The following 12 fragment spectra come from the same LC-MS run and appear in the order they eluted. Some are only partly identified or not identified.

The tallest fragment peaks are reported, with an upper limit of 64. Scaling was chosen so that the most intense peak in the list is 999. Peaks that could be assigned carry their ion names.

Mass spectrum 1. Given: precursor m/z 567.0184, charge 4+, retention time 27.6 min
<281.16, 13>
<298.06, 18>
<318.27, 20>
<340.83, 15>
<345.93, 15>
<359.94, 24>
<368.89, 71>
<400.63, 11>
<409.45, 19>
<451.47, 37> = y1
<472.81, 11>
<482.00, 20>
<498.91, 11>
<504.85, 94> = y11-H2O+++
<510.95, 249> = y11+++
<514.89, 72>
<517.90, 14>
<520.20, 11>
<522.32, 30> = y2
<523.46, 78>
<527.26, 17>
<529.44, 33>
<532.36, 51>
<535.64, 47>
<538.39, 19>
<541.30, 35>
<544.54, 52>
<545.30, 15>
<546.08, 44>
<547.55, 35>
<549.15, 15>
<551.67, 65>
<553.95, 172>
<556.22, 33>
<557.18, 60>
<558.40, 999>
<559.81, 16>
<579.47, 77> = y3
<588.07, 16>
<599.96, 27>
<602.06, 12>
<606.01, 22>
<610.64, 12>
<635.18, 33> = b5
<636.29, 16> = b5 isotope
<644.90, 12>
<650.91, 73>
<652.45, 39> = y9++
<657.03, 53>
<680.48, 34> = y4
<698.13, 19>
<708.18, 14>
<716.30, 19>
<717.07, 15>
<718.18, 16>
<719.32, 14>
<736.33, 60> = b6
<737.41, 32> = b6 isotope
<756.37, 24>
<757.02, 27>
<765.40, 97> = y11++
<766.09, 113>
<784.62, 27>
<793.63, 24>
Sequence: C[+57.0215]HAEHTPEEEIDHTGAK[+304.2071] 99%
Modified residues: carbamidomethylation on C1 and a TMTpro tag on K17
Backbone bonds with an ion: 7 of 16
Neutral mass: 2264.044 Da
Order not shown by the fragments: C1-H5, P7-E8, E9-H13

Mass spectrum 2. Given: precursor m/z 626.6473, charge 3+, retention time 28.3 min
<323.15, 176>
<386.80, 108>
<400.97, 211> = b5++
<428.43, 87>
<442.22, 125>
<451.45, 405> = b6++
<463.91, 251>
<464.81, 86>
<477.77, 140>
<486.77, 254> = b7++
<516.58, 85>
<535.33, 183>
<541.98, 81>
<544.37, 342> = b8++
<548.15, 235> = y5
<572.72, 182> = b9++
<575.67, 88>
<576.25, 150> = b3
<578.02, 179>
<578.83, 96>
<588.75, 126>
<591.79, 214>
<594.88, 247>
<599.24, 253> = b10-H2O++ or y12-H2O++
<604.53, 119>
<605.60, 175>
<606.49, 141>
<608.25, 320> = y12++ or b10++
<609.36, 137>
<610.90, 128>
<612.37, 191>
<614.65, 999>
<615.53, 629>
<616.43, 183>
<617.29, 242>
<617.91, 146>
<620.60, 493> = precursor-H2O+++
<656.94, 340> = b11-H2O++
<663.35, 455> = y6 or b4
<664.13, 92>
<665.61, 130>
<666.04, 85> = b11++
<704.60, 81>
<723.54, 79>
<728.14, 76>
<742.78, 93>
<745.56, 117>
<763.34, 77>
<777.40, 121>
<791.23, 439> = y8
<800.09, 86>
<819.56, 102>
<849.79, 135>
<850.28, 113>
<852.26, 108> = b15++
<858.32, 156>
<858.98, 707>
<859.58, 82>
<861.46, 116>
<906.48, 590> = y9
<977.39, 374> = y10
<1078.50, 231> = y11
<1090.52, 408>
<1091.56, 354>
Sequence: [+304.2071]-TGLSHTADGADGQTSR 99%
Modified residues: a TMTpro tag on the N-terminus
Backbone bonds with an ion: 8 of 15
Neutral mass: 1876.920 Da
Peptide ends: one end was not made by the enzyme
Order not shown by the fragments: T1-L3, S4-H5, A10-D11, G12-S15

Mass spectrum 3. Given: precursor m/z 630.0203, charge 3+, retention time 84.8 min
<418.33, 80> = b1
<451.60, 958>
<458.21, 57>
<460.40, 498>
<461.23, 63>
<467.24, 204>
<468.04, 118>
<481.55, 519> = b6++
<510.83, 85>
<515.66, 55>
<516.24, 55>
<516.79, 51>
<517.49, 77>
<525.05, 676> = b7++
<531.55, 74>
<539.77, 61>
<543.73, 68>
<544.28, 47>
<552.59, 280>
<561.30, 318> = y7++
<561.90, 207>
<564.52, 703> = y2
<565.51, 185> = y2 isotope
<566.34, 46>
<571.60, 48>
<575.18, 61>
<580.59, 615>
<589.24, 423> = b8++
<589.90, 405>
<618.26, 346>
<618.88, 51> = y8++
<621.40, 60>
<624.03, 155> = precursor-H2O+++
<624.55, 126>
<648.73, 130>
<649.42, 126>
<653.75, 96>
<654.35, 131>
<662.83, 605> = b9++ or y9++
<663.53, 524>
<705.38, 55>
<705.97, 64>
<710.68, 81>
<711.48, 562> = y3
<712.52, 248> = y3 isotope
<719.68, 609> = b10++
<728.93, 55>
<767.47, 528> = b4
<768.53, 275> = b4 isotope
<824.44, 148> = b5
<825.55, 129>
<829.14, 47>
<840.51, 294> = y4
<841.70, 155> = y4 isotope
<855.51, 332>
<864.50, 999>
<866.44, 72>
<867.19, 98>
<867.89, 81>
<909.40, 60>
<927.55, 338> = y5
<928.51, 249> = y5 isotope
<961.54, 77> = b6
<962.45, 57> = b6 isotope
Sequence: [+304.2071]-LFSDGHSEFLK[+304.2071] 99%
Modified residues: a TMTpro tag on the N-terminus and a TMTpro tag on K11
Backbone bonds with an ion: 9 of 10
Neutral mass: 1887.039 Da
Peptide ends: one end was not made by the enzyme
Order not shown by the fragments: F2-S3

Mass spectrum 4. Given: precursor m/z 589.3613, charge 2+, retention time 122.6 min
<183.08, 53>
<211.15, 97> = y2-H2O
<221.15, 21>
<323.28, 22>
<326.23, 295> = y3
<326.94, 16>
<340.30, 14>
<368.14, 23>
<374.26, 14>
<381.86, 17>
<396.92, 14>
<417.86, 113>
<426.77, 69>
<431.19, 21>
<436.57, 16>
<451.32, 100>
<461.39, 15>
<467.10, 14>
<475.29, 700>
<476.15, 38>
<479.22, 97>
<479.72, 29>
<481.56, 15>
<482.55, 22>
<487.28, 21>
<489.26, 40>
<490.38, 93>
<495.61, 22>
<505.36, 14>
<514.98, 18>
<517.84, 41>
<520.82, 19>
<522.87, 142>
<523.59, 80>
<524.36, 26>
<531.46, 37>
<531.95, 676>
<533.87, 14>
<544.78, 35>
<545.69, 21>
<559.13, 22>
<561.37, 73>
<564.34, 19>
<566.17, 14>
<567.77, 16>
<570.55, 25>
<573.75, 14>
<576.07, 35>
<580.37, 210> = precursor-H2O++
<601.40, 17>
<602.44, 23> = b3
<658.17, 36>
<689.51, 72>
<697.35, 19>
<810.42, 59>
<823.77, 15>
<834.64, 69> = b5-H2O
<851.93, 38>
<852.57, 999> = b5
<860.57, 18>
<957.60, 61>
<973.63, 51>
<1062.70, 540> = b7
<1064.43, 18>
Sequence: [+304.2071]-ALLSYPLP 95%
Modified residues: a TMTpro tag on the N-terminus
Backbone bonds with an ion: 3 of 7
Neutral mass: 1176.708 Da
Peptide ends: one end was not made by the enzyme
Order not shown by the fragments: A1-L3, S4-Y5, P6-L7

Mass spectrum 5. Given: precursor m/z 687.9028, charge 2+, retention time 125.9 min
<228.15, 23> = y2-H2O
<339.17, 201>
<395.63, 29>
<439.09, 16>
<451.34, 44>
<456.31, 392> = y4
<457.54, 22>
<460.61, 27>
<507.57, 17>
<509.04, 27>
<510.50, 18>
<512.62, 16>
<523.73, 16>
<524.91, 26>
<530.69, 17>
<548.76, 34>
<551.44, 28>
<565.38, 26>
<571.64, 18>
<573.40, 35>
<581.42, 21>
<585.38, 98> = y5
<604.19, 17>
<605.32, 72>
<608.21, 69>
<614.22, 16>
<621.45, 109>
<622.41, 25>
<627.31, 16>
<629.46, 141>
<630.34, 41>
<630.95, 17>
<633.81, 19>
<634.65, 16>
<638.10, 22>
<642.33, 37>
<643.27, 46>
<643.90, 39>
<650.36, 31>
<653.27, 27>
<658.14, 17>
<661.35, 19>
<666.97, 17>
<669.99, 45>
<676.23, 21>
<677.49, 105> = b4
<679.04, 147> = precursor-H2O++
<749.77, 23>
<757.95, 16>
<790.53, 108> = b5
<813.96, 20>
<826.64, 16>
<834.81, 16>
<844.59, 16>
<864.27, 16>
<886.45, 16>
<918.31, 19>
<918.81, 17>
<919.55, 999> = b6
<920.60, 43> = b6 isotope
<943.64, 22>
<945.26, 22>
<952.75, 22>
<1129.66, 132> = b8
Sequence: [+304.2071]-AMAVLEPLQV 99%
Modified residues: a TMTpro tag on the N-terminus
Backbone bonds with an ion: 4 of 9
Neutral mass: 1373.791 Da
Peptide ends: one end was not made by the enzyme
Order not shown by the fragments: A1-V4, P7-L8, Q9-V10

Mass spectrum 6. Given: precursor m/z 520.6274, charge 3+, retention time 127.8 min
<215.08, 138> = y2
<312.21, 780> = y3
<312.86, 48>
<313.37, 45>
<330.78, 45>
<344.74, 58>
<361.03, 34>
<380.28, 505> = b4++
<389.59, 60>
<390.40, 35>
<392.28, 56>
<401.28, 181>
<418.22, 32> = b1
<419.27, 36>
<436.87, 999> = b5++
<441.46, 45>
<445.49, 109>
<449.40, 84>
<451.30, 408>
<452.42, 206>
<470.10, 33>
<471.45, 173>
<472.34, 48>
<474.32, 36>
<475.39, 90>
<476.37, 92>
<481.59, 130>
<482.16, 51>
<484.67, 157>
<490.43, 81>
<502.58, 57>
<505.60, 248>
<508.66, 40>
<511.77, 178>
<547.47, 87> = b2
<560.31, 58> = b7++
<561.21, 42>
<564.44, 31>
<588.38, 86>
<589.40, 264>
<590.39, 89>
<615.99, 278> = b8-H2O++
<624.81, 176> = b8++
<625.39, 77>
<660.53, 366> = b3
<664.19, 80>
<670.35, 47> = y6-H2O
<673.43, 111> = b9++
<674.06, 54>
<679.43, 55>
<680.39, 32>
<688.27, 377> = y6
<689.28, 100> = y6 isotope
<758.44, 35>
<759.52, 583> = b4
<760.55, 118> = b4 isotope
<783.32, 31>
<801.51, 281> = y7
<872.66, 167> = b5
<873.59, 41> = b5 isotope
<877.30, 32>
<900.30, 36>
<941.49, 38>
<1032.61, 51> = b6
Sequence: [+304.2071]-LEIVLC[+57.0215]SEPPV 99%
Modified residues: a TMTpro tag on the N-terminus and carbamidomethylation on C6
Backbone bonds with an ion: 9 of 10
Neutral mass: 1558.860 Da
Peptide ends: one end was not made by the enzyme
Order not shown by the fragments: P10-V11

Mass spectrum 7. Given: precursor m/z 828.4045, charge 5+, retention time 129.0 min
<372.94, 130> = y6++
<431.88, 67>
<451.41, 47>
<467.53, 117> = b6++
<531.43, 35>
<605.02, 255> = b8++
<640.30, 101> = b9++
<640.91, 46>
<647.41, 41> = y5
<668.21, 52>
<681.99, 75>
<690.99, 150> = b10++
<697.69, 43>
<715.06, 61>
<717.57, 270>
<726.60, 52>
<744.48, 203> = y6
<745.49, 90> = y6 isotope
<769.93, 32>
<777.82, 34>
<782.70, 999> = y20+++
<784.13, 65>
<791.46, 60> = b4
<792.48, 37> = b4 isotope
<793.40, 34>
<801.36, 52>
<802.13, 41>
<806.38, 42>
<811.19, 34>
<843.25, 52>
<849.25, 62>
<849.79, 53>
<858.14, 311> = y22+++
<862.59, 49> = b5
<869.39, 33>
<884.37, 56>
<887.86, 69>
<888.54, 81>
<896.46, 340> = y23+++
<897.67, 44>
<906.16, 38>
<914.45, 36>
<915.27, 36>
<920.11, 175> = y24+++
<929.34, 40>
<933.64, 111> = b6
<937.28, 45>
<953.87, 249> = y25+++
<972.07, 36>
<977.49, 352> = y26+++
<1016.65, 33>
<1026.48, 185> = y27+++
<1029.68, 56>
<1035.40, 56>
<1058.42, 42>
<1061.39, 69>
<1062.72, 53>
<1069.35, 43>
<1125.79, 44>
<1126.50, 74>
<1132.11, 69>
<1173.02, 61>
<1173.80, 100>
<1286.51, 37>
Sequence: [+304.2071]-EIEDAAQFATADPEPPLEELGYHIYSSDPPFEVR at M+1 90%
Modified residues: a TMTpro tag on the N-terminus
Backbone bonds with an ion: 12 of 33
Neutral mass: 4136.986 Da (M+1 peak)
Order not shown by the fragments: E1-D4, P13-E14, P15-D28, P30-R34

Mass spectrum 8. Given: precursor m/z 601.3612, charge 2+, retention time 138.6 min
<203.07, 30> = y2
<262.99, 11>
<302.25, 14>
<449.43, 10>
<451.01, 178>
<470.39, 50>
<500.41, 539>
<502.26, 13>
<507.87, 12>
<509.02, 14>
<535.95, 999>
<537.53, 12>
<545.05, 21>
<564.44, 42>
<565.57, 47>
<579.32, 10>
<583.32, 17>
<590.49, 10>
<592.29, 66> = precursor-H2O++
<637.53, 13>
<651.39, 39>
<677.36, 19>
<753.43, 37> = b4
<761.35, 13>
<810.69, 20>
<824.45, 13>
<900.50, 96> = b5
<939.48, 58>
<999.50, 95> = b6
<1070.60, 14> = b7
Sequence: [+304.2071]-ALTYFVAL 90%
Modified residues: a TMTpro tag on the N-terminus
Backbone bonds with an ion: 4 of 7
Neutral mass: 1200.708 Da
Peptide ends: one end was not made by the enzyme
Order not shown by the fragments: A1-Y4

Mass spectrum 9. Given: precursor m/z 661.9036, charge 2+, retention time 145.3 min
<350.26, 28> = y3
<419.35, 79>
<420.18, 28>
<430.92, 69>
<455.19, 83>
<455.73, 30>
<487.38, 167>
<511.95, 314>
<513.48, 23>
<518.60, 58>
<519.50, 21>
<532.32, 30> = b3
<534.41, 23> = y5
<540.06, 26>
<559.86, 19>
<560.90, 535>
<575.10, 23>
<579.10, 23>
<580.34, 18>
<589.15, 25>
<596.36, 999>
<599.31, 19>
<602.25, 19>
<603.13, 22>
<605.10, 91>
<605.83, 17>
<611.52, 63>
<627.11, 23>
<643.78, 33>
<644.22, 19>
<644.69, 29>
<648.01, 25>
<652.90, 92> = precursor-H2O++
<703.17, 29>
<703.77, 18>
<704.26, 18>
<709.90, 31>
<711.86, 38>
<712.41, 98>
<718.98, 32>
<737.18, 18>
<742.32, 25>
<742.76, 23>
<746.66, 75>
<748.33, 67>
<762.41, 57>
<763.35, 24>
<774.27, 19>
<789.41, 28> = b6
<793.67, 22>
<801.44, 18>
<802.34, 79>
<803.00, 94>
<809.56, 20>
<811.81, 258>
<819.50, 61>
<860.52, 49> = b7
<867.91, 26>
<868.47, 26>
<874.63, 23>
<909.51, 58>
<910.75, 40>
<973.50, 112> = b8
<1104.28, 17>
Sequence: [+304.2071]-GAVGSLALFAL 80%; or none of these 20%
Neutral mass: 1321.793 Da

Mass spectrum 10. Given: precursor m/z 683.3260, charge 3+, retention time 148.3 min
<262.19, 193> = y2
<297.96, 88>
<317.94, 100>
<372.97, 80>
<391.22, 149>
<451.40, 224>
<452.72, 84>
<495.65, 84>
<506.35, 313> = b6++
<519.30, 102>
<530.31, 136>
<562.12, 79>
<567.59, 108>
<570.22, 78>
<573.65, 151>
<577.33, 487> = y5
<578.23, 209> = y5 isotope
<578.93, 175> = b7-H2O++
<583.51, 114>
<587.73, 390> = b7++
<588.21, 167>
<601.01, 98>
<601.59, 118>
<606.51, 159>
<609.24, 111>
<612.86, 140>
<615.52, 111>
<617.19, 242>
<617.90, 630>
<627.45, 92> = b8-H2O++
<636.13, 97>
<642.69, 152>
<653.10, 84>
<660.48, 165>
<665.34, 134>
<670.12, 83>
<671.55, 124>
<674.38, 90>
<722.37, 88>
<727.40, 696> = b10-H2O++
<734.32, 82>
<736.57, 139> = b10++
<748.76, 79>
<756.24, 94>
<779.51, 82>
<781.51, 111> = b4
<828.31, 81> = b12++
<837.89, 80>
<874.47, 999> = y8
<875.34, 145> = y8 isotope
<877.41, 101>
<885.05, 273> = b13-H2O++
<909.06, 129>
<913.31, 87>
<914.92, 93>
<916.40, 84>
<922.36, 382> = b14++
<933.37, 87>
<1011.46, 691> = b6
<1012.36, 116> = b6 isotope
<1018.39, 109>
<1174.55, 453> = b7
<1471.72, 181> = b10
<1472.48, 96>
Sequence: [+304.2071]-FELSDDYPSLPSMGW 90%
Modified residues: a TMTpro tag on the N-terminus
Backbone bonds with an ion: 7 of 14
Neutral mass: 2046.956 Da
Peptide ends: one end was not made by the enzyme
Order not shown by the fragments: F1-S4, P8-L10, P11-S12

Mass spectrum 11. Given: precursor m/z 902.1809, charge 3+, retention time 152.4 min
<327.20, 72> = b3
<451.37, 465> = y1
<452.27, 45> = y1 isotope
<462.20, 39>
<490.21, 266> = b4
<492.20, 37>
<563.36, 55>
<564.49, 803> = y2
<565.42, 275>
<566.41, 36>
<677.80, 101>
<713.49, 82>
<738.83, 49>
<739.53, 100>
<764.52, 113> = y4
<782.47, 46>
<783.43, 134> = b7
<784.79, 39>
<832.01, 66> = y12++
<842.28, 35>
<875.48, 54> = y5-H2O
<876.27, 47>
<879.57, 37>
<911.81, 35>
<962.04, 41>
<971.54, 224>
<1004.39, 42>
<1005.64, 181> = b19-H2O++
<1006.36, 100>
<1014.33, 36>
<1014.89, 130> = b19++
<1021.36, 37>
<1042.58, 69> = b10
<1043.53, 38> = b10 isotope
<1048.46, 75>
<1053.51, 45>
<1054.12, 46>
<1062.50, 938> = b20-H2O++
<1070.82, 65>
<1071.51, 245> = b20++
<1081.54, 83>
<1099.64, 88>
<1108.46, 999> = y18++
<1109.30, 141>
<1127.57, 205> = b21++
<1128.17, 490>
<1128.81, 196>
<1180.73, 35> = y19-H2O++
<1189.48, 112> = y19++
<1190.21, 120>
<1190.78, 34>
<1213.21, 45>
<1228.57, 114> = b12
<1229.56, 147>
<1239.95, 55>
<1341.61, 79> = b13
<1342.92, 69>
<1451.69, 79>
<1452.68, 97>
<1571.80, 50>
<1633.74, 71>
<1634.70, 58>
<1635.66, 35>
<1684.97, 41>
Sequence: VQVYPPVGAMSVLTQLQESLLK[+304.2071] 99%
Modified residues: a TMTpro tag on K22
Backbone bonds with an ion: 10 of 21
Neutral mass: 2703.521 Da
Order not shown by the fragments: V1-V3, P5-V7, G8-M10, S11-V12, T14-E18

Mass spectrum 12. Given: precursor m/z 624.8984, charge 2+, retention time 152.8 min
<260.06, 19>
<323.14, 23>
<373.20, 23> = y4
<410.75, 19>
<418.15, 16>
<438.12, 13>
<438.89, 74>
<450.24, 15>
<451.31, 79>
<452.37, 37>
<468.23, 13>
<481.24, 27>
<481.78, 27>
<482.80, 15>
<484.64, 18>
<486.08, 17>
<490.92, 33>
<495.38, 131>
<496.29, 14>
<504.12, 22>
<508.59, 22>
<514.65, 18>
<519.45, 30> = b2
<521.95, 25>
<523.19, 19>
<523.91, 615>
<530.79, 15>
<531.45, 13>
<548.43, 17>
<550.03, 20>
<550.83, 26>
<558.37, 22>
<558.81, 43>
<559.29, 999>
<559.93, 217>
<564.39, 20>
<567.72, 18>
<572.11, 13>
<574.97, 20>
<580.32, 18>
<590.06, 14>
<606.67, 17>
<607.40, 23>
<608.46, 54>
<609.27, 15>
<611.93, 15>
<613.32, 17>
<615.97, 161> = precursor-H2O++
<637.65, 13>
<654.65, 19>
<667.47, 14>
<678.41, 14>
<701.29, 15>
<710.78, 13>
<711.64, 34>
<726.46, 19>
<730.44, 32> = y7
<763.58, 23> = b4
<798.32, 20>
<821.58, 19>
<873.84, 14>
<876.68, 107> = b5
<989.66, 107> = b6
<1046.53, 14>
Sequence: [+304.2071]-LTPFILGAL 90%
Modified residues: a TMTpro tag on the N-terminus
Backbone bonds with an ion: 4 of 8
Neutral mass: 1247.782 Da
Peptide ends: one end was not made by the enzyme
Order not shown by the fragments: L1-T2, P3-F4, G7-L9

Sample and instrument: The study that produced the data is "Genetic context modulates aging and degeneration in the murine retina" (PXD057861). This one is from Mus musculus. Experimental condition: material: retina; mixed conditions: nine mouse strains at 4, 12 and 18 months, both sexes, plus pooled carrier channel. Digest: trypsin. Setup: Orbitrap Eclipse, CID. Low-resolution MS/MS; allow 0.5 m/z on fragment masses.